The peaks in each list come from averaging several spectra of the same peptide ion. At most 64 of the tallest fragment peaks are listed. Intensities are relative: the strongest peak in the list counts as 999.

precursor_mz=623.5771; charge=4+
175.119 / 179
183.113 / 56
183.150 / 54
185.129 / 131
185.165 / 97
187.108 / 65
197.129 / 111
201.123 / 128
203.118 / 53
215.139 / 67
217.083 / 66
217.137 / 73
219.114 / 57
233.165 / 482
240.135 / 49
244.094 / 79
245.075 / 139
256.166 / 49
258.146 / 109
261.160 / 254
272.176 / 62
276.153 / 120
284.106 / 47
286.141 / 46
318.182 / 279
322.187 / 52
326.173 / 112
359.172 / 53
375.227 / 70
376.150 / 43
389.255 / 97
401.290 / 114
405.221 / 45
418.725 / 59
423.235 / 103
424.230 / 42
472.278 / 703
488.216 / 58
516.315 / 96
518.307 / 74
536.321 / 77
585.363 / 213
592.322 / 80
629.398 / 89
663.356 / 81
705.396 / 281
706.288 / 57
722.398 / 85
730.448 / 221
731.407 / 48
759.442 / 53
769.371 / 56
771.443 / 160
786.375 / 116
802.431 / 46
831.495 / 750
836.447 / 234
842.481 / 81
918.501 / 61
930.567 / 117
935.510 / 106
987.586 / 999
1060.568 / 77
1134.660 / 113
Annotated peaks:
ion	m/z
y2+ +EK	276.153
y3+ +V	375.227
y4+ +P	472.278
y5+ +L	585.363
y6+ +W	771.443
y7+ +A	842.481
b2+ +AI	185.129
b3+ +H	322.187
b4+ +T	423.235
b5+ +L	536.321
b6+ +W	722.398
b7+ +N	836.447
b7++	418.725
b8+ +V	935.510
y2-H2O+	258.146
b4-H2O+	405.221
b4-H2O++	203.118
b5-H2O+	518.307
int. PVE	326.173
Best candidate: AIHTLWNVLDELDQ(deam)AWLPVEK
Posterior probability: 75%
Other candidates: AIHTLWN(deam)VLDELDQAWLPVEK - 25%

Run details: Species of origin: Escherichia coli. Tandem mass spectra were obtained by HCD.